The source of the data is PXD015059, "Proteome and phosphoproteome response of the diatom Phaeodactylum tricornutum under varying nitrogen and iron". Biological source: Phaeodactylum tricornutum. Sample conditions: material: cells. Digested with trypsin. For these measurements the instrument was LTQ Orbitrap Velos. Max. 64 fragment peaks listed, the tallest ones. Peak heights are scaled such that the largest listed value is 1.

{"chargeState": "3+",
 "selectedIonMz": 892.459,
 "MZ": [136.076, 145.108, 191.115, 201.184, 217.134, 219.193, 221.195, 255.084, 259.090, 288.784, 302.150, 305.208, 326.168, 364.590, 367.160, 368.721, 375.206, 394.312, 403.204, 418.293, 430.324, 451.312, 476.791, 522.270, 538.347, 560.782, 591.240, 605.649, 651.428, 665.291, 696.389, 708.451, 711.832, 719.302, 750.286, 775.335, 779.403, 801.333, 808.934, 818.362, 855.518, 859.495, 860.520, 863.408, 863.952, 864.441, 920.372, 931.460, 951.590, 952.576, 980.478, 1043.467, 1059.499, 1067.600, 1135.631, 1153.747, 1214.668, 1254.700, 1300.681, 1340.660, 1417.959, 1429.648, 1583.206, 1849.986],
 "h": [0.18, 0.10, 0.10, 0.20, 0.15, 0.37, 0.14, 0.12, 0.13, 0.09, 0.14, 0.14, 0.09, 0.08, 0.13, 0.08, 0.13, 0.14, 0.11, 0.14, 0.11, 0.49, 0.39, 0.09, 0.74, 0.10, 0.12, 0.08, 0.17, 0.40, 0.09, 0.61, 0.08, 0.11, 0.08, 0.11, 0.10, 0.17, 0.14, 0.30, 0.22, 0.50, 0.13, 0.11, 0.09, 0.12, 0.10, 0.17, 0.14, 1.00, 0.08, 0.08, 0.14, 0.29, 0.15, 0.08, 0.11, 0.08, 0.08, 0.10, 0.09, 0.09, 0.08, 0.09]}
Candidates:
1. AFENEAGVIQPTGFFDPFGLSK(itraq8) (0.99)
Monoisotopic mass: 2674.3586 Da
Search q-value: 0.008
Protein's organism: Phaeodactylum tricornutum
Observed mass: 2674.355 Da
Residues whose order the peaks leave open: A1-E5, A6-G7, P11-F14
Annotation:
| m/z | ion |
|---|---|
| 952.576 | y6+ |
| 538.347 | y2+ |
| 708.451 | y4+ |
| 451.312 | y1+ |
| 665.291 | int(PTGFFD) |
| 476.791 | y6++ |
| 818.362 | b8+ |
| 1067.600 | y7+ |
| 855.518 | y5+ |
| 801.333 | b8-NH3+ |
| 931.460 | b9+ |
| 651.428 | y3+ |
| 808.934 | y12++ |
| 302.150 | int(PFG) |
| 1059.499 | b10+ |
| 864.441 | y13-NH3++ |
| 591.240 | b5+ |
| 1214.668 | y8+ |
| 719.302 | b7+ |
| 191.115 | a2+ |
| 863.952 | y13-H2O++ |